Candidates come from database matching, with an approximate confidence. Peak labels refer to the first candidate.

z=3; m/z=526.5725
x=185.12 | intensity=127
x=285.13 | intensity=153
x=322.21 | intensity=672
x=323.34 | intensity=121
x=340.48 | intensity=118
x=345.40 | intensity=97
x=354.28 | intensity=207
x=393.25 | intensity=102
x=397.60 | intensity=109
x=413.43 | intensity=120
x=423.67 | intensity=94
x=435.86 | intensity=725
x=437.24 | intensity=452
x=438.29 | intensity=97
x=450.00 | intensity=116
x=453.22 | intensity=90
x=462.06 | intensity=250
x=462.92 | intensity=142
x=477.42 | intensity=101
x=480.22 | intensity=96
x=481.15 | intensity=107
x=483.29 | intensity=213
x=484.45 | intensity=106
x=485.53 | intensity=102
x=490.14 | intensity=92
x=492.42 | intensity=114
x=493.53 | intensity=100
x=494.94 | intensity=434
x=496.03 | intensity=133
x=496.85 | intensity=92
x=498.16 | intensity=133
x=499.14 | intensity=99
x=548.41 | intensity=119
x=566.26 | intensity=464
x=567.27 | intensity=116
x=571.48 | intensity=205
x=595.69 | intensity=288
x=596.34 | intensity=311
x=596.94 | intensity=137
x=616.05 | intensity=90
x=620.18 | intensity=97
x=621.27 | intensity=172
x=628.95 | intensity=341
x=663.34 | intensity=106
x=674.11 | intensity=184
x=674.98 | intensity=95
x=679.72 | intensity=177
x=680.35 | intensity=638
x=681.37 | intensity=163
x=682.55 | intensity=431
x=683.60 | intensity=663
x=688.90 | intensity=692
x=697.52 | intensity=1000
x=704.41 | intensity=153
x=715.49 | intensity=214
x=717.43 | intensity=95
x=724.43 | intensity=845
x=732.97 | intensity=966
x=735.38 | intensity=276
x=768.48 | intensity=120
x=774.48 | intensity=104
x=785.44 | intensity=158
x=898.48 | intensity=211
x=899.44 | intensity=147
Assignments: {"322.21": "y2", "437.24": "y3", "566.26": "y4", "680.35": "y5", "616.05": "y9²⁺", "697.52": "y10²⁺", "732.97": "y11²⁺", "185.12": "b2", "735.38": "b6", "898.48": "b7", "450.00": "b7²⁺", "571.48": "b9²⁺", "628.95": "b10²⁺", "663.34": "y5-NH3", "438.29": "y3 13C", "567.27": "y4 13C", "681.37": "y5 13C", "899.44": "b7 13C"}
Candidates: {"IAYHSYYNEDFR": "almost certain, 99%"}
Modifications: none
Calculated mass: 1576.6947 Da
Precursor error: +0.6 ppm
Bond coverage: 8 of 11
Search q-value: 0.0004
Measured neutral mass: 1576.696 Da
Order not shown by the fragments: H4-Y6, F11-R12

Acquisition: The study covers Mesomycoplasma hyopneumoniae 232 and Mycoplasma feriruminatoris. Sample details: strain: 232; material: cells; medium: Hayflick medium without glucose with 0.5% sodium pyruvate; time: 48 h growth. Digestion of the proteins employed trypsin. Recorded with CID fragmentation (instrument: LTQ Orbitrap Velos). Fragment m/z values are accurate only to about 0.5.